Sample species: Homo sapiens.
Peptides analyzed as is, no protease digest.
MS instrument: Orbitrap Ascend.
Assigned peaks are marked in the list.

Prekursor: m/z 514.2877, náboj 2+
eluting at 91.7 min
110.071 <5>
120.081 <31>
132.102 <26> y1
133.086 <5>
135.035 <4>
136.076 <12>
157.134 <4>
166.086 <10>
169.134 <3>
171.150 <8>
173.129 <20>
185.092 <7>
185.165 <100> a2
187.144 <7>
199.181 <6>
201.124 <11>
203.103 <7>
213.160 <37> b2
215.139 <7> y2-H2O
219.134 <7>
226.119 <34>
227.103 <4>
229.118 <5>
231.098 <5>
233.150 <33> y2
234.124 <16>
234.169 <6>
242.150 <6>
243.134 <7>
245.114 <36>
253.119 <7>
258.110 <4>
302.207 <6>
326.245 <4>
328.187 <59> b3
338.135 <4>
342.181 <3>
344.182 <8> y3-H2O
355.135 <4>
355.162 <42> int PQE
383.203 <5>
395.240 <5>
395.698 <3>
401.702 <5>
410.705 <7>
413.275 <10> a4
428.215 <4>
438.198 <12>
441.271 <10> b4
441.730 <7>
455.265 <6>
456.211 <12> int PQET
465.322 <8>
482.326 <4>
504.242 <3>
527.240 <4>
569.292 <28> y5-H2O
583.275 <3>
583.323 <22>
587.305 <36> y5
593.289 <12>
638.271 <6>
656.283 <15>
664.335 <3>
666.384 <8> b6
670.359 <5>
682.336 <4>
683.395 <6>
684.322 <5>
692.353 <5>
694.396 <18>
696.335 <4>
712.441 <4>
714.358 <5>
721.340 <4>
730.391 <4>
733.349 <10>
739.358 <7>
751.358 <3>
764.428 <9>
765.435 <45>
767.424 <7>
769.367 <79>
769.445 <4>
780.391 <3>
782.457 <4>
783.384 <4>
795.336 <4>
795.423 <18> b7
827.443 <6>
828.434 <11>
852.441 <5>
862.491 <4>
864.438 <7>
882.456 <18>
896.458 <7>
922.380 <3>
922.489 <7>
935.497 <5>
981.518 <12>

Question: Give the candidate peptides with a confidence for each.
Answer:
- VLDLPQETL [99%]

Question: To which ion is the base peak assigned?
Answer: m/z 185.165 is labelled a2, which refers to the first 2 residues (VL), charge 1+, minus CO.